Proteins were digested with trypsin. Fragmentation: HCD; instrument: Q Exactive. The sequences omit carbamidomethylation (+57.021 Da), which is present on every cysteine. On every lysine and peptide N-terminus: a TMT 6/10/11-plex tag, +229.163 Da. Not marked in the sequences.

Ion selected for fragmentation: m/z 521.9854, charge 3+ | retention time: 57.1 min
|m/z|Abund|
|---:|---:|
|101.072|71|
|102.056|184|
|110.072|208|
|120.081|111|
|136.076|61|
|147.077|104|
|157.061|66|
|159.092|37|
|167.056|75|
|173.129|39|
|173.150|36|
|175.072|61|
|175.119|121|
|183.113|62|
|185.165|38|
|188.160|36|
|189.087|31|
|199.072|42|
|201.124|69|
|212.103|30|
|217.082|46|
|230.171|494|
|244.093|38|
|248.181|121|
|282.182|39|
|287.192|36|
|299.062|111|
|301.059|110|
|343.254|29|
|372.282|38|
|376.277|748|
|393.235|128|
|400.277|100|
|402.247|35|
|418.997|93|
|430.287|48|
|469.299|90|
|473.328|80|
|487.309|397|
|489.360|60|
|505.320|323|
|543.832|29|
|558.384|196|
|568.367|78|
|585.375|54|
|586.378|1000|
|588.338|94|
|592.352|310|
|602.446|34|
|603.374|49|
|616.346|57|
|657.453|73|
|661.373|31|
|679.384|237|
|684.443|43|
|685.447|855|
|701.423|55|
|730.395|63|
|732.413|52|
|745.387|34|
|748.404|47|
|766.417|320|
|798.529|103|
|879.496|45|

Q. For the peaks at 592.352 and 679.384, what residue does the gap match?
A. Between the peaks lies a gap of 87.032, matching serine (S), for which the residue mass is 87.032.

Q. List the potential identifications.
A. GLSVVLSSSEK
Confidence: 0.99

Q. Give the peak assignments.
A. 102.056 = imm E | 147.077 = SS-CO internal | 157.061 = SS-H2O internal | 173.129 = LS-CO internal | 175.072 = SS internal | 183.113 = LS-H2O internal | 189.087 = SE-CO internal | 199.072 = SE-H2O internal | 201.124 = LS internal | 217.082 = SE internal | 230.171 = intact tag | 287.192 = b1 | 372.282 = a2 | 376.277 = y1 | 400.277 = b2 | 469.299 = b3-H2O | 487.309 = b3 | 505.320 = y2 | 558.384 = a4 | 568.367 = b4-H2O | 586.378 = b4 | 592.352 = y3 | 657.453 = a5 | 661.373 = y4-H2O | 679.384 = y4 | 685.447 = b5 | 748.404 = y5-H2O | 766.417 = y5 | 798.529 = b6 | 879.496 = y6

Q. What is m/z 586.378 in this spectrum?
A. m/z 586.378 is due to b4, that is, the first 4 residues (GLSV), charge 1+.